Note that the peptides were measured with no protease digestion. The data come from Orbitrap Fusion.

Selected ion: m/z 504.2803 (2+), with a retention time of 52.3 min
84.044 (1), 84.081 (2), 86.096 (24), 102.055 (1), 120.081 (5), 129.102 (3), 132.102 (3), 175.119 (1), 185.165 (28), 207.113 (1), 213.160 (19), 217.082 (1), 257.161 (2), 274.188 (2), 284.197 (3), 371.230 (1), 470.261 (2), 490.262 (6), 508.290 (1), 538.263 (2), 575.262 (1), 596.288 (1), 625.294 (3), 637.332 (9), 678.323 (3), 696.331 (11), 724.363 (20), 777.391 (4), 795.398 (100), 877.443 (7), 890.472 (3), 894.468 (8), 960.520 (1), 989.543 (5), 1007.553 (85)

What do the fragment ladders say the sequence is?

Precursor at m/z 504.2803 and 2+, hence neutral mass 1006.546 Da.

y ions read from the C-terminal end; the starting point is water plus a proton (19.018):
y2 274.188: +255.170 = a gap that fits R + V (order open)
y4 490.262: +216.074 = a gap that fits C + L/I, or D + T, or E + S (order open)
y5 637.332: +147.070 = F
y6 724.363: +87.031 = S
y7 795.398: +71.035 = A
y8 894.468: +99.070 = V
MH+ minus the last y ion: 113.09 = L/I

b-ion ladder, read starting at the N-terminus, from a single proton (1.007):
b2 213.160: +212.153 = a gap that fits L/I + V (order open)
b3 284.197: +71.037 = A
b4 371.230: +87.033 = S
b(n) 890.472: +519.242 = an unread stretch
What remains between the final b ion and the whole peptide (MH+, less water)? 99.07 = V

Joining the ladders at b 890.472 and y 274.188: 156.10 = R

So far the sequence reads LVASF[gap 216.074]RV, with masses in place of the unread parts. Each L may be isoleucine.

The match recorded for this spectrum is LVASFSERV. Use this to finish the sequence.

216.074 Da is SE, whose residues add up to 216.075.
Whole peptide: calculated 1006.545 Da, measured 1006.546.

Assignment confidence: near certain, 99%
Peaks accounted for:
mz,ion
274.188,y2
490.262,y4
637.332,y5
724.363,y6
795.398,y7
894.468,y8
213.160,b2
284.197,b3
371.230,b4
890.472,b8
257.161,y2-NH3
777.391,y7-H2O
877.443,y8-NH3
185.165,a2
1007.553,prec
217.082,internal SE
84.044,immonium E-H2O
86.096,immonium L/I
102.055,immonium E
120.081,immonium F